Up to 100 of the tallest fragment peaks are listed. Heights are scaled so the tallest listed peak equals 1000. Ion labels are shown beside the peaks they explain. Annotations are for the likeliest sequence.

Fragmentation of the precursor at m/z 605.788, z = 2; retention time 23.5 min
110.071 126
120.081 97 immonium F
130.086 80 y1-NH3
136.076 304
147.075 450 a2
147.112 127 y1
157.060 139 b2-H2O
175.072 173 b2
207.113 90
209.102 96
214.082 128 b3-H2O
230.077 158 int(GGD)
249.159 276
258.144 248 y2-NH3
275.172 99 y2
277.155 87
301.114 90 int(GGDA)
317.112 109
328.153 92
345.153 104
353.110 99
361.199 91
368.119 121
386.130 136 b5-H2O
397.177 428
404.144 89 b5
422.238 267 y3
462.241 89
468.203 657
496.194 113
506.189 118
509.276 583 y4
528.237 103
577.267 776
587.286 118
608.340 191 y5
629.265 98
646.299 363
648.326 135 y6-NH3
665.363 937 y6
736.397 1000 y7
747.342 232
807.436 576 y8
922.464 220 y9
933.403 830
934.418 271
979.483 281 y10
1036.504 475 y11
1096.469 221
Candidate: SSGGDAAGVSFQK
Probability: 99%
Calculated mass: 1209.5626 Da
Share of listed intensity explained: 53%
Bonds covered: 11 of 12
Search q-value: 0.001
Cleavage: one end was not made by the enzyme
Order not shown by the fragments: none

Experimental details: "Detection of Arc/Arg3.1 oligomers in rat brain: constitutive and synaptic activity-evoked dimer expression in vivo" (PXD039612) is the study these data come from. Sample origin: Rattus norvegicus. DSG-crosslinked tissue lysates immunoprecipitated (anti-Arc antibody or nanobody), SDS-PAGE, Coomassie-stained bands excised, in-gel trypsin digest; nanoLC C18 with Exploris 480, FAIMS (CV -45/-65 V), DDA. The peptides come from proteins digested with trypsin. The instrument was Orbitrap Exploris 480, and the fragmentation method was HCD.